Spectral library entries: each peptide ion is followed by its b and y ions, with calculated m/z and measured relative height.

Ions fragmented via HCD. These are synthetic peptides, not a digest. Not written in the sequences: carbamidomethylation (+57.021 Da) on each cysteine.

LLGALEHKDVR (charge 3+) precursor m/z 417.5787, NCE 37
(175.119,16) y1, (227.175,3) b2, (274.187,100) y2,
(327.688,14) y5++, (389.214,8) y3, (392.209,2) y6++,
(448.751,4) y7++, (484.270,2) y8++, (512.780,6) y9++,
(517.309,13) y4, (654.368,20) y5, (783.411,12) y6,
(896.495,3) y7, (1024.553,1) y9

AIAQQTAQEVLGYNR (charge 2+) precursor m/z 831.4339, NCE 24
(175.119,25) y1, (185.128,27) b2, (256.166,18) b3,
(289.162,35) y2, (384.224,18) b4, (452.225,19) y3,
(509.247,100) y4, (512.283,41) b5, (613.330,11) b6,
(622.331,69) y5, (639.826,16) y11++, (684.367,17) b7,
(703.855,30) y12++, (721.399,36) y6, (739.373,30) y13++,
(812.426,13) b8, (850.442,39) y7, (941.469,17) b9,
(978.500,47) y8, (1040.537,22) b10, (1049.537,57) y9,
(1150.585,94) y10, (1153.621,18) b11, (1278.644,46) y11,
(1406.702,11) y12, (1477.739,13) y13

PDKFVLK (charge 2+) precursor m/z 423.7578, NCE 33
(147.113,100) y1, (213.087,32) b2, (260.197,52) y2,
(317.718,3) y5++, (341.182,40) b3, (359.265,26) y3,
(375.231,14) y6++, (488.250,54) b4, (506.334,37) y4,
(587.319,36) b5, (634.429,41) y5, (700.403,16) b6,
(749.456,97) y6

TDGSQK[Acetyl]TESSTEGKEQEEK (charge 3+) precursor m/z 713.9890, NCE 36
(147.113,33) y1, (203.103,17) y3++, (217.082,100) b2,
(274.103,42) b3, (276.155,41) y2, (361.135,7) b4,
(405.198,7) y3, (424.211,8) y7++, (488.733,8) y8++,
(533.257,28) y4, (539.257,23) y9++, (582.773,18) y10++,
(626.289,42) y11++, (662.299,54) y5, (690.810,33) y12++,
(741.334,81) y13++, (790.394,11) y6, (826.386,70) y14++,
(847.416,88) y7, (890.416,19) y15++, (933.932,9) y16++,
(962.443,13) y17++, (976.458,44) y8, (1077.506,39) y9,
(1164.538,38) y10, (1251.570,67) y11, (1380.613,34) y12,
(1481.660,35) y13, (1651.766,7) y14

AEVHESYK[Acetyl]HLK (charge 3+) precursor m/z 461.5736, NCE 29
(147.113,34) y1, (201.087,35) b2, (260.197,11) y2,
(397.256,16) y3, (409.232,8) y6++, (437.214,2) b4,
(473.753,3) y7++, (542.283,100) y8++, (562.262,4) b9++,
(567.361,15) y4, (591.817,50) y9++, (656.338,23) y10++,
(730.425,4) y5, (817.457,25) y6, (946.499,31) y7,
(986.458,4) b8

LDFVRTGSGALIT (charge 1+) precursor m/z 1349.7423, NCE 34
(229.118,4) b2, (376.187,16) b3, (475.255,3) b4,
(631.356,13) b5, (875.495,4) y9, (974.563,8) y10,
(1004.516,4) b10, (1117.600,7) b11, (1121.631,100) y11,
(1230.684,18) b12

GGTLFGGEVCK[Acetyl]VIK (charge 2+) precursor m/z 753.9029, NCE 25
(147.113,7) y1, (216.098,13) b3, (260.197,7) y2,
(329.182,17) b4, (359.265,4) y3, (476.250,13) b5,
(529.371,3) y4, (533.272,4) b6, (589.816,14) y10++,
(646.358,8) y11++, (689.401,14) y5, (696.881,2) y12++,
(719.336,2) b8, (788.470,14) y6, (818.404,3) b9,
(917.512,8) y7, (974.534,26) y8, (1031.555,100) y9,
(1148.541,2) b11, (1178.624,68) y10, (1247.609,3) b12,
(1291.708,2) y11, (1360.693,3) b13

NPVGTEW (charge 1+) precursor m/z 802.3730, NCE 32
(205.097,11) y1, (212.103,38) b2, (311.171,100) b3,
(368.193,17) b4, (469.241,18) b5, (598.283,12) b6,
(688.330,29) y6

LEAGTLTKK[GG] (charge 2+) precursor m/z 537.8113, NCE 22
(243.134,65) b2, (261.156,6) y1, (314.171,16) b3,
(371.193,5) b4, (389.251,6) y2, (407.737,9) b8++,
(416.748,13) y7++, (481.269,8) y8++, (490.298,17) y3,
(585.324,4) b6, (603.382,17) y4, (686.372,2) b7,
(704.430,14) y5, (761.452,30) y6, (814.467,10) b8,
(832.489,100) y7, (961.531,7) y8

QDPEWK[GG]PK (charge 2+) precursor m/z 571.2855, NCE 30
(147.113,18) y1, (244.093,34) b2, (244.166,43) y2,
(449.743,100) y6++, (486.303,37) y3, (507.256,3) y7++,
(672.383,38) y4, (801.425,20) y5, (898.478,95) y6,
(1013.505,5) y7

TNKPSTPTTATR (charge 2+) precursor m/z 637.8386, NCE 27
(175.119,1) y1, (216.098,11) b2, (344.193,10) b3,
(441.246,1) b4, (466.246,4) y9++, (530.293,26) y10++,
(587.315,3) y11++, (629.325,18) b6, (646.352,11) y6,
(747.400,2) y7, (834.432,5) y8, (931.484,100) y9,
(1059.579,2) y10

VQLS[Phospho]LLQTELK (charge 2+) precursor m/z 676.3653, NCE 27
(147.113,11) y1, (228.134,100) b2, (260.197,10) y2,
(341.218,16) b3, (389.239,5) y3, (490.287,19) y4,
(562.802,11) y9++, (618.346,30) y5, (626.831,25) y10++,
(731.430,29) y6, (844.514,13) y7, (1011.512,42) y8,
(1124.596,59) y9